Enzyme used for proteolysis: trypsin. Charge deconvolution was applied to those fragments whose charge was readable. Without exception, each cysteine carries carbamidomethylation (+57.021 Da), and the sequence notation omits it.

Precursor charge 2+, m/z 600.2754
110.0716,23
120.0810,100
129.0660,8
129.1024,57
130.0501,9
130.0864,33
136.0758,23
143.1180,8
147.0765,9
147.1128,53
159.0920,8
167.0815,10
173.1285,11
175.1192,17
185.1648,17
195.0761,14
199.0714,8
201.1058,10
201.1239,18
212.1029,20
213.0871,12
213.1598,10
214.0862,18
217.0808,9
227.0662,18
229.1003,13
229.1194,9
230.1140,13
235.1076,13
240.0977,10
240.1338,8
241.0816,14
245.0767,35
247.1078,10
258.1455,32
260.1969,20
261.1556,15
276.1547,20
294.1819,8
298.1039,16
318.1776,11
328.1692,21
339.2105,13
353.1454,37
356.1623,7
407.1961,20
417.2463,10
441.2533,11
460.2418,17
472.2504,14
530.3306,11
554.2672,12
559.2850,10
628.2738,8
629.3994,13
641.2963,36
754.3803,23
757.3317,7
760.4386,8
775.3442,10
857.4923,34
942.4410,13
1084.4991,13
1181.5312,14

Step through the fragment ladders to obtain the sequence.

The precursor, m/z 600.2754 with charge state 2+, has neutral mass 1198.536 Da.

y series, C-terminal end first, starting from the mass of water plus a proton (19.018):
y1 147.1128: +128.0950 = K
y2 276.1547: +129.0419 = E
y3 407.1961: +131.0414 = M
y4 554.2672: +147.0711 = F
y5 641.2963: +87.0291 = S
y6 754.3803: +113.0840 = L/I
y8 942.4410: +188.0607 = a mass that would fit G + M, or S + T
From the last y ion to the intact peptide (MH+): 257.10 = a mass that would fit A + W, or C(+57.02) + P, or E + Q

Partial sequence: [257.10][188.0607]LSFMEK. L is written for L/I.

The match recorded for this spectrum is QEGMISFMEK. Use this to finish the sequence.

- QE: calculated 257.101, observed 257.10
- GM: calculated 188.062, observed 188.0607
Its calculated mass is 1198.536 Da, and the precursor gives 1198.536.

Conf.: confident, 99%
Annotation:
147.1128: y(1)
276.1547: y(2)
407.1961: y(3)
554.2672: y(4)
641.2963: y(5)
754.3803: y(6)
942.4410: y(8)
129.1024: y(1)-H2O
130.0864: y(1)-NH3
258.1455: y(2)-H2O
240.0977: b(2)-H2O
241.0816: b(2)-NH3
298.1039: b(3)-NH3
628.2738: b(6)-H2O
775.3442: b(7)-H2O
230.1140: a(2)
120.0810: imm(F)